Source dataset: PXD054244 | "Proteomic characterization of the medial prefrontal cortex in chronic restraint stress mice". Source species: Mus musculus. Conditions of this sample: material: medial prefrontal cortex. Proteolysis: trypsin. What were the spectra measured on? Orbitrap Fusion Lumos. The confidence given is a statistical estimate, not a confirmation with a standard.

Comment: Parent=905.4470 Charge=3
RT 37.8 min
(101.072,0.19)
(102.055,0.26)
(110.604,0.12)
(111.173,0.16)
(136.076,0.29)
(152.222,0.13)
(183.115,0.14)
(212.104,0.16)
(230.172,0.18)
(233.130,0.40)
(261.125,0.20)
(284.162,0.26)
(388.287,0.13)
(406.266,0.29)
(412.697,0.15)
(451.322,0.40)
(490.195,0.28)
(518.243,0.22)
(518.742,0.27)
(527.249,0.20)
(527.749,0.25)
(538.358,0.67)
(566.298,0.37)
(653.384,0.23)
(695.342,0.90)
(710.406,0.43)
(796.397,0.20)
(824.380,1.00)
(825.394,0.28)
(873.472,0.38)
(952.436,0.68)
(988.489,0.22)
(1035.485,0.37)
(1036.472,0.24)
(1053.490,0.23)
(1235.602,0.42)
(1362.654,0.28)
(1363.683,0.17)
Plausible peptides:
#1 [TMTpro]-TC[Carbamidomethyl]EEQTLSVPYNDYGDSK[TMTpro] [99%]
Calculated monoisotopic mass: 2713.3038 Da | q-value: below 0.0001 | From protein: Astrotactin-1 (Astn1, Q61137) | Species: Mus musculus | Measured neutral mass: 2713.319 Da | Residues the ladder does not order: L7-V9, P10-N12
Peaks accounted for: {"y1+": 451.322, "y2+": 538.358, "y3+": 653.384, "y4+": 710.406, "y5+": 873.472, "y6+": 988.489, "y9+": 1362.654, "b1+": 406.266, "b2+": 566.298, "b3+": 695.342, "b4+": 824.380, "b5+": 952.436, "b6+": 1053.490, "b6-H2O+": 1035.485, "b6-NH3+": 1036.472, "b8-H2O+": 1235.602, "int. PY-CO": 233.130, "int. PY": 261.125, "int. SVP": 284.162, "int. PYND": 490.195, "Imm-Q": 101.072, "Imm-E": 102.055, "Imm-Y": 136.076}